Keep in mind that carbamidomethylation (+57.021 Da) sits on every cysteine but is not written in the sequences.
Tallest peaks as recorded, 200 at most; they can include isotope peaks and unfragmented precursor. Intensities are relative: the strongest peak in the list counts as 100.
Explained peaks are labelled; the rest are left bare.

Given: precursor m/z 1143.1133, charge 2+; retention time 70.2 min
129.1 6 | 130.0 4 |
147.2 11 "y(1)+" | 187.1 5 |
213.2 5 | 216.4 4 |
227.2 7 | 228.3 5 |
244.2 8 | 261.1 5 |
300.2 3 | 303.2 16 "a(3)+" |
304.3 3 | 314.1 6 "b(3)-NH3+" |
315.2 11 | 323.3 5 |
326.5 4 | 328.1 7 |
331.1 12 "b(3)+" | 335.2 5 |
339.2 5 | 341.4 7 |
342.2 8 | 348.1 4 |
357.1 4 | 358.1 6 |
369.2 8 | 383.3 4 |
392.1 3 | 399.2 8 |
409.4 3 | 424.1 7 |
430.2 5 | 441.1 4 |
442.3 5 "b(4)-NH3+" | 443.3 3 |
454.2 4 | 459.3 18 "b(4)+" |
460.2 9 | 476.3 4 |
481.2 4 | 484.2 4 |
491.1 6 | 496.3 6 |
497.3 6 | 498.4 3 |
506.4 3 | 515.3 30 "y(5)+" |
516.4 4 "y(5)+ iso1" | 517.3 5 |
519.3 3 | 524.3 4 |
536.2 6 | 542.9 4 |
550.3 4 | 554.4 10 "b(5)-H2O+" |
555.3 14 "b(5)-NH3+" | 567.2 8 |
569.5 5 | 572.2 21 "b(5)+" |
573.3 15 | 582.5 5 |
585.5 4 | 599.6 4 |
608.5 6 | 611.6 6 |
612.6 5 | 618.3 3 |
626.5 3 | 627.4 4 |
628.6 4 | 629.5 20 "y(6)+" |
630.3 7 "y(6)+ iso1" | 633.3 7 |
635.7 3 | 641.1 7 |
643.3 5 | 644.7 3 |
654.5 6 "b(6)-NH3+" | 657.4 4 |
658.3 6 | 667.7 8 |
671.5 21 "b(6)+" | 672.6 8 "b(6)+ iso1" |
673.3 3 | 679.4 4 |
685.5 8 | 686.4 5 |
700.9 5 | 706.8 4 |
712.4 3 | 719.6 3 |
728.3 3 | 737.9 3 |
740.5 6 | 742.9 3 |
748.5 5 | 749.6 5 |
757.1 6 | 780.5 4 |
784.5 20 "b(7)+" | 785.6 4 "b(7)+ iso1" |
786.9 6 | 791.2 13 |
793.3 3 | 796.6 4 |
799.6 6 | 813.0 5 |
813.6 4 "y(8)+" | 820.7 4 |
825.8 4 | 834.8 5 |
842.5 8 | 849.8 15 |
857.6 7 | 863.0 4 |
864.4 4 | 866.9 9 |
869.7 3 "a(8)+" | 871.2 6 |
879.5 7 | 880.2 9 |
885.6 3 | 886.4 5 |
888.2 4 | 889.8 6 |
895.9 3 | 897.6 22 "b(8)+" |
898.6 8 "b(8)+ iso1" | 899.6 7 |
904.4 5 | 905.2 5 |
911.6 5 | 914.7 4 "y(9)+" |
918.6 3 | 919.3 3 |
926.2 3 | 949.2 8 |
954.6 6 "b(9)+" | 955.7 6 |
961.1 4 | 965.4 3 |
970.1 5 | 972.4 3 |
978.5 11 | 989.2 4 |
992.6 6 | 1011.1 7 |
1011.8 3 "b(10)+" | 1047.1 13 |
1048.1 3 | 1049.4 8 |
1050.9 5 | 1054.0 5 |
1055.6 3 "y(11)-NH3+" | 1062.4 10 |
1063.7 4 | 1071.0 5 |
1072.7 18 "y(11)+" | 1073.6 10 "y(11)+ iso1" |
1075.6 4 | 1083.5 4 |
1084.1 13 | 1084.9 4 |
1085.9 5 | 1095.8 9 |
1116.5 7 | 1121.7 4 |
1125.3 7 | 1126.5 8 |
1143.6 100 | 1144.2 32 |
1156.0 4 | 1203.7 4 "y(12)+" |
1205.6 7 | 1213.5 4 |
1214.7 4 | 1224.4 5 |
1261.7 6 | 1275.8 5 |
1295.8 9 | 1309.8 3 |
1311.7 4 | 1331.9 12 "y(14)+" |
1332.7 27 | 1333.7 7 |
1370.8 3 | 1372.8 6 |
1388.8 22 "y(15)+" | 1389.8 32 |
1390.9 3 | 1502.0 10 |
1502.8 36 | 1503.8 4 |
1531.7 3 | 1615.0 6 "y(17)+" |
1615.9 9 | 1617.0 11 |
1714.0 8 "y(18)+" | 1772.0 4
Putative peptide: TNDKLVILGGAMGTTALNPDGVK (0.99)
PTMs: none; Formula: C98H169N27O33S; Monoisotopic mass: 2284.2097 Da; Precursor mass error: +1.0 ppm; Intensity explained: 25%; Backbone bonds with an ion: 15 of 22; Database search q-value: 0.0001; Order not fixed by the main ion series: T1-D3, G13-T14, A16-L17, P19-V22

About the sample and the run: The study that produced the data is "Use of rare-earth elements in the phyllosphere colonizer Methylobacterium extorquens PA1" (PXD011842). The sample was obtained from Methylorubrum extorquens PA1. Recorded for this sample: strain: PA1; material: bacterial cells. Digested with trypsin. Acquired on Orbitrap Fusion with HCD. The fragment scans are low resolution (about ±0.5 m/z).